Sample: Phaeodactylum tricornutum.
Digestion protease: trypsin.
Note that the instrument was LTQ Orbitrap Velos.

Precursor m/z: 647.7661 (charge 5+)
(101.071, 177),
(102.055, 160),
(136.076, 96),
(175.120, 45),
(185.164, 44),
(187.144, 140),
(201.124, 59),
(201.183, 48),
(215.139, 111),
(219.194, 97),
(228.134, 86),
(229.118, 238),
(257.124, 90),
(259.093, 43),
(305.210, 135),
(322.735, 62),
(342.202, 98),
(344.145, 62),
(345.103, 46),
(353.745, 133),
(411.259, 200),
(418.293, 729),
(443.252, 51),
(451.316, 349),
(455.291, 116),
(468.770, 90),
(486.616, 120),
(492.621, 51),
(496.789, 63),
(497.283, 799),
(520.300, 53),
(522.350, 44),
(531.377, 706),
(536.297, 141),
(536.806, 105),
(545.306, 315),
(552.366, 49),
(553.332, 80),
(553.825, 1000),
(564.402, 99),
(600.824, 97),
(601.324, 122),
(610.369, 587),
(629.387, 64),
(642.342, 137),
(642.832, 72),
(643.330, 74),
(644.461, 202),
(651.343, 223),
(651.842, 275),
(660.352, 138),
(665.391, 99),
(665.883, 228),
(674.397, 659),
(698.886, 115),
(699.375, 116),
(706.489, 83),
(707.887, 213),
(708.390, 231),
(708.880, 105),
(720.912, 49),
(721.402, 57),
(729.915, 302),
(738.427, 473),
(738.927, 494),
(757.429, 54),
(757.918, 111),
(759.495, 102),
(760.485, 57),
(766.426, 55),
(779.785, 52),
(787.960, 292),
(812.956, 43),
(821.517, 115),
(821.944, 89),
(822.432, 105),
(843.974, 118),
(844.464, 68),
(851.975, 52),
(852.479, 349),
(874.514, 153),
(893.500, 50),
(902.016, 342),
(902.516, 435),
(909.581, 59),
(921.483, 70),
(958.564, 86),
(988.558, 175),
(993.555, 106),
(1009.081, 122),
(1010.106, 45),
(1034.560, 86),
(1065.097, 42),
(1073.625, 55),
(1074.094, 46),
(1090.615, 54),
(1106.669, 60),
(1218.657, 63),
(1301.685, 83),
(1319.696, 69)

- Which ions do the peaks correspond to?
  immonium Q 101.07
immonium E 102.06
y1 175.12
int. TI-CO 187.14
int. LD-CO 201.12
int. TI 215.14
int. VQ 228.13
int. LD 229.12
int. QQ 257.12
cleaved tag 305.21
int. ILD 342.20
int. LDD 344.15
int. DDN 345.10
y3^2 353.75
y4^2 411.26
b1 418.29
int. ETIV 443.25
y5^2 468.77
y10^3 492.62
y6^2 497.28
b2 531.38
y7-NH3^2 545.31
y7^2 553.83
y8^2 610.37
b3 644.46
y9-H2O^2 665.39
y9-NH3^2 665.88
y9^2 674.40
y3 706.49
y10-NH3^2 729.92
y10^2 738.43
y10^2 iso1 738.93
b4 759.50
y11^2 787.96
y4 821.52
y12-NH3^2 843.97
y12^2 852.48
b5 874.51
y13-NH3^2 893.50
y13^2 902.02
y13^2 iso1 902.52
y14^2 958.56
b6 988.56
y6 993.56
y15^2 1009.08
y16-NH3^2 1065.10
b8 1218.66
b9-H2O 1301.69
b9 1319.70

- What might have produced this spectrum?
  [iTRAQ8plex]-IILDDNTETIVEVQQLLGDN[Deamidated]K[iTRAQ8plex]VR
Confidence in the match: confident, 99%
Close rivals: none